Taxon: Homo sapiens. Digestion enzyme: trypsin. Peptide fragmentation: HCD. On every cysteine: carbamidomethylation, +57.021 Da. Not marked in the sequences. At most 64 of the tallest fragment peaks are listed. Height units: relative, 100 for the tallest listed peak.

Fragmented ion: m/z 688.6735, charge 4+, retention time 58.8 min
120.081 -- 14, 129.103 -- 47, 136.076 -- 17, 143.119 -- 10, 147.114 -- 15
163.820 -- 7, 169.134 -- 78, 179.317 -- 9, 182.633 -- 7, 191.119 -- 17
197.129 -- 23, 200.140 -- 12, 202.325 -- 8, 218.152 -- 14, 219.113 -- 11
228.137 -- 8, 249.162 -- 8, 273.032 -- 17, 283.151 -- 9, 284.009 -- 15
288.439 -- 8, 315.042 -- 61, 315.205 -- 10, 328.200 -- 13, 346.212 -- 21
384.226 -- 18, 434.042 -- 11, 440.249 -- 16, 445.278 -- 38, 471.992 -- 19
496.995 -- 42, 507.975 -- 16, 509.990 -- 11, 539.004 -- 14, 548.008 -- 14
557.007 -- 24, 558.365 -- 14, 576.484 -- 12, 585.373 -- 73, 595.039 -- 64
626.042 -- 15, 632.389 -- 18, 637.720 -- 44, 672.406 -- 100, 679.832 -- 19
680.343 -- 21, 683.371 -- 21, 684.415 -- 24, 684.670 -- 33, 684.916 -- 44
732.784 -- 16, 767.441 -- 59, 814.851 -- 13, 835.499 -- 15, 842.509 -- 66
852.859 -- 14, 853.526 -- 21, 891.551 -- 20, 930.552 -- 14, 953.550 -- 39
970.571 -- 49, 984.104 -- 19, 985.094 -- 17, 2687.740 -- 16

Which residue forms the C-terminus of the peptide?
Lysine, K.

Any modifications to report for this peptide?
No, nothing to report.

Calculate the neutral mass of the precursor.
Multiplying (m/z − 1.00728) by 4 gives a neutral mass of 2750.665 Da.

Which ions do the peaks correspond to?
147.114 = y1 +K; 218.152 = y2 +A; 346.212 = y3 +Q; 445.278 = y4 +V; 558.365 = y5 +L; 672.406 = y6 +N; 842.509 = y8 +GI; 970.571 = y9 +Q; 197.129 = b2 +PV; 440.249 = b4 +DK; 557.007 = b14(3+); 891.551 = b15(2+) +I; 984.104 = b17(2+) +QG; 129.103 = y1-18; 200.140 = y2-18; 328.200 = y3-18; 953.550 = y9-17; 169.134 = a2; 684.415 = parent-17(4+); 136.076 = imm Y; 684.670 = parent-17(4+)+i; 684.916 = parent-17(4+)+2i

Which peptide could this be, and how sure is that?
PVDKVKLIKEIKNYIQGINLVQAK, secure